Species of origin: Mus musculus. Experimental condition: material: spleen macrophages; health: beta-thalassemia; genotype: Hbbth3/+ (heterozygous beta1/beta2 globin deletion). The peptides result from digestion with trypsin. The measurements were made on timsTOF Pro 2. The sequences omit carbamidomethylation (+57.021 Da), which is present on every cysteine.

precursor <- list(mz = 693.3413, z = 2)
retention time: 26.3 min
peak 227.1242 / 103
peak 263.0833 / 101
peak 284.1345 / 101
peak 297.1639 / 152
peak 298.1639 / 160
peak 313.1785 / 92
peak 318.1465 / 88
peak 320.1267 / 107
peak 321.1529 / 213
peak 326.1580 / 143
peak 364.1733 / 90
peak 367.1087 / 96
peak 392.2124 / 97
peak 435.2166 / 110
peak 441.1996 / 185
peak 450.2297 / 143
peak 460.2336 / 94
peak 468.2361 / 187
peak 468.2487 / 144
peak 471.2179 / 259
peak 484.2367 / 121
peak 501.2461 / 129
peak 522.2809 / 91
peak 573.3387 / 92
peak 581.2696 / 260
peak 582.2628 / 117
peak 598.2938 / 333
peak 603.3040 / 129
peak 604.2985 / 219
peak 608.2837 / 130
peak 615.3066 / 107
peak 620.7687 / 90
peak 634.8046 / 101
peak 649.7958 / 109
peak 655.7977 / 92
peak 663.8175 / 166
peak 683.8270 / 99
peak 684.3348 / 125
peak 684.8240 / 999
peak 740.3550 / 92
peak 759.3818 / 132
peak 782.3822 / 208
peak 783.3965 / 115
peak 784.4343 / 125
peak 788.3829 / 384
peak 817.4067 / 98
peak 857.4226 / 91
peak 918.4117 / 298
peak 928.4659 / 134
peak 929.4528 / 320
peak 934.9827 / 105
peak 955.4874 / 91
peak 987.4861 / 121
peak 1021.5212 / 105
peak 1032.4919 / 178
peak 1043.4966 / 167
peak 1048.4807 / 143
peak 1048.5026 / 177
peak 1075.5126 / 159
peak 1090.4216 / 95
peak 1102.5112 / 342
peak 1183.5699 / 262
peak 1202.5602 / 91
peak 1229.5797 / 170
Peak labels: 501.25 y3 +YYR, 598.29 y4 +P, 782.38 y6 +PS, 929.45 y7 +F, 1043.50 y8 +N, 1229.58 y9 +W, 604.30 b4, 788.38 b6 +PS, 1048.50 b8 +PY, 321.15 y2-NH3, 581.27 y4-NH3, 326.16 b2-NH3, 684.33 p-H2O²⁺, 684.82 p-NH3²⁺
Candidate sequences:
- RWNFPSPYYR [high, 99%]
PTMs: none | Theoretical neutral mass: 1384.6677 Da | Matched intensity: 37% | Species: Mus musculus | Neutral mass: 1384.668 Da | Order not fixed by the main ion series: P5-S6, Y9-R10